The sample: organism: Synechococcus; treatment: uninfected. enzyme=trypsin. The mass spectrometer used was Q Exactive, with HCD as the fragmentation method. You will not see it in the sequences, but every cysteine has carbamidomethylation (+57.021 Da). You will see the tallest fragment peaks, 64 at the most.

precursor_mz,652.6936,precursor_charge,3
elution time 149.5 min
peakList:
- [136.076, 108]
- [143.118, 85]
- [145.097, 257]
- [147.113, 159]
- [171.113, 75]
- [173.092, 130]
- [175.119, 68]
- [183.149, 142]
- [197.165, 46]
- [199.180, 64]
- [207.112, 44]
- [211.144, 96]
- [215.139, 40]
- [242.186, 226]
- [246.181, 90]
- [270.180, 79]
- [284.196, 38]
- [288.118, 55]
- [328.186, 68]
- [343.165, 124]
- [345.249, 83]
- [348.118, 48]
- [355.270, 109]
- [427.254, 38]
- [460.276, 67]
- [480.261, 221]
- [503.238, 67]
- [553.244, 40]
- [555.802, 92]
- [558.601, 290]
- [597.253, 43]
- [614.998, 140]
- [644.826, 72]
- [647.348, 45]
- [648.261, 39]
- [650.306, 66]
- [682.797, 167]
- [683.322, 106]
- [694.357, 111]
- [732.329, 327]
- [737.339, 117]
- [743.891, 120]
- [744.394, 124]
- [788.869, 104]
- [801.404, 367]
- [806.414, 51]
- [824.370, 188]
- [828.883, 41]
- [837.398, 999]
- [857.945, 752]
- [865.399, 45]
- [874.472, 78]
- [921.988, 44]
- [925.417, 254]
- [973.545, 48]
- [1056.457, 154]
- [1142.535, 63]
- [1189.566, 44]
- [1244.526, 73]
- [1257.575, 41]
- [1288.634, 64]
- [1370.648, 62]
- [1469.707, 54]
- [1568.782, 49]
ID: LKIDVVVDDERVDDVVK
Probability correct: 99%
Runners-up: none found
Mods: none; Formula: C85H146N22O30; Explained intensity: 36%; Cleavages seen: 12 of 16; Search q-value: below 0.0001; Stretches of unproven order: E10-D13
Peaks accounted for: 147.113 = y1; 242.186 = b2; 246.181 = y2; 328.186 = internal-IDV; 345.249 = y3; 355.270 = b3; 427.254 = internal-IDVV; 460.276 = y4; 480.261 = y8(2+); 614.998 = y16(3+); 644.826 = y11(2+); 694.357 = y12(2+); 743.891 = y13(2+); 744.394 = y13(2+) isotope; 801.404 = y14(2+); 806.414 = b14(2+); 857.945 = y15(2+); 921.988 = y16(2+); 1189.566 = y10; 1288.634 = y11